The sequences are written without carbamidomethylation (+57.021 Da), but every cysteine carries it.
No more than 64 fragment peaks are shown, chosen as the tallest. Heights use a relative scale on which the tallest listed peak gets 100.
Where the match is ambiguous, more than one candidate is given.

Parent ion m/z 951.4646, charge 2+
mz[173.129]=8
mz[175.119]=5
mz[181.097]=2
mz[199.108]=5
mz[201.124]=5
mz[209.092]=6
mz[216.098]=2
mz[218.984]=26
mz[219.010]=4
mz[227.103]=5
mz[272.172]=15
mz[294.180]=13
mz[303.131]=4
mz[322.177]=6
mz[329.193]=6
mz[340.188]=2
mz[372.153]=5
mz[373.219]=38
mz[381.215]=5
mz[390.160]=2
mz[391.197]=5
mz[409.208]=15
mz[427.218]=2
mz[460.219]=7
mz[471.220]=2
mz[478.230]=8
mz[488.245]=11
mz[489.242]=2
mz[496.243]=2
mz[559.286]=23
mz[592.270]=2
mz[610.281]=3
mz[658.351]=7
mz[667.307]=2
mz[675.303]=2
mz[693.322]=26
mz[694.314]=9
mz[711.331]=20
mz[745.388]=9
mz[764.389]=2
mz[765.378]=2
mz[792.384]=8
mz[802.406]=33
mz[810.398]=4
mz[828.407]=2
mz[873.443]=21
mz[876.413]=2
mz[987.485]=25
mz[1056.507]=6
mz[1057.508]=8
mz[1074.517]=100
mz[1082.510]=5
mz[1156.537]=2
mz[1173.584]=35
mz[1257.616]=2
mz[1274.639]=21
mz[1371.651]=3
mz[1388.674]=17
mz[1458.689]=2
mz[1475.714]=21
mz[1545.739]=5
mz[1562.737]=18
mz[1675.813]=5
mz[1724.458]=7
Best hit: EPLSSNTVSNAGSVADTPR - 0.99
Precursor mass error: +1.1 ppm
Explained intensity: 76%
Bond coverage: 17 of 18
Protein's organism: Drosophila melanogaster
Neutral mass: 1900.915 Da
Order not fixed by the main ion series: E1-P2
What each peak is:
  173.129 internal LS-CO
  175.119 y1
  199.108 a2
  201.124 internal LS
  209.092 b2-H2O
  216.098 internal NT
  227.103 b2
  272.172 y2
  303.131 internal SNT
  322.177 b3-H2O
  340.188 b3
  373.219 y3
  390.160 internal SSNT
  409.208 b4-H2O
  427.218 b4
  471.220 y4-NH3
  488.245 y4
  496.243 b5-H2O
  559.286 y5
  610.281 b6-H2O
  658.351 y6
  711.331 b7-H2O
  745.388 y7
  802.406 y8
  810.398 b8-H2O
  828.407 b8
  873.443 y9
  987.485 y10
  1056.507 y11-H2O
  1074.517 y11
  1082.510 b11-H2O
  1173.584 y12
  1257.616 y13-NH3
  1274.639 y13
  1371.651 y14-NH3
  1388.674 y14
  1458.689 y15-NH3
  1475.714 y15
  1562.737 y16
  1675.813 y17

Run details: Sample origin: Drosophila melanogaster. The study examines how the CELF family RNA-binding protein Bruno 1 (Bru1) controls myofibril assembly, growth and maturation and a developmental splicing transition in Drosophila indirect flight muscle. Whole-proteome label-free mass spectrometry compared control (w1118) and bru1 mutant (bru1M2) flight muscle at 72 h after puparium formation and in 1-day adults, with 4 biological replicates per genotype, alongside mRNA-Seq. The sample: material: flight muscle. Digestion: trypsin. Acquisition: HCD on Q Exactive HF.